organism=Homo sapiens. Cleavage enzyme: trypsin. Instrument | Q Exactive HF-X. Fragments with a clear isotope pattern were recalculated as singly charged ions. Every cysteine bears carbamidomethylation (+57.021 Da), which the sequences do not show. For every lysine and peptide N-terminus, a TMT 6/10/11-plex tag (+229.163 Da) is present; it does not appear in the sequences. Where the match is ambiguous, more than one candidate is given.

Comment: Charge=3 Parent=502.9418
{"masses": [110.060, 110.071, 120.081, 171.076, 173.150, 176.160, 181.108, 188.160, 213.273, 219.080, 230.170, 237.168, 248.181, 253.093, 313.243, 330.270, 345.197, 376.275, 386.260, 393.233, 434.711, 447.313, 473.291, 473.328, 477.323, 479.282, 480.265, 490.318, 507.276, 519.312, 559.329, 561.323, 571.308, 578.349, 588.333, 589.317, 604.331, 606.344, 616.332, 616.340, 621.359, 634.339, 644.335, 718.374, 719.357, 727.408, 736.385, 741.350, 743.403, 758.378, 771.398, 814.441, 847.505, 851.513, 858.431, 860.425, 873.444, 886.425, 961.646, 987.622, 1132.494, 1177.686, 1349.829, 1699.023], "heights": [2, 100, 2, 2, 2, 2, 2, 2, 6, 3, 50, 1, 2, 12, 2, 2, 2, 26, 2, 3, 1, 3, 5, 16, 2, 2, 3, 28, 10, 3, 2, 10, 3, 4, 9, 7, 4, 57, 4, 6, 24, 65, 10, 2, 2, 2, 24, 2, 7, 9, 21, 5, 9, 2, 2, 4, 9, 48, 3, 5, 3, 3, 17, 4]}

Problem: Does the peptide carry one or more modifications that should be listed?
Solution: No modification to report.

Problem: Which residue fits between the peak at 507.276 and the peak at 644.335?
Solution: The gap amounts to 137.059; the matching residue is histidine (H) at residue mass 137.059.

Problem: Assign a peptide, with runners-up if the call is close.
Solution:
- YNHNFEPK - confident, 99%

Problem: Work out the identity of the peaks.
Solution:
376.275: y1+
473.328: y2+
237.168: y2++
393.233: b1+
507.276: b2+
644.335: b3+
758.378: b4+
741.350: b4-NH3+
479.282: a2+
616.340: a3+
110.071: imm(H)
120.081: imm(F)
230.170: intact tag

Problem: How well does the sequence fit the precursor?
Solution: Compared with the calculated m/z (502.9417), the error amounts to +0.2 ppm.

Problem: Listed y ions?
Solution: y1 and y2.

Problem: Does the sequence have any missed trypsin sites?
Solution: None present.

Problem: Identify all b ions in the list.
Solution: b1, b2, b3 and b4.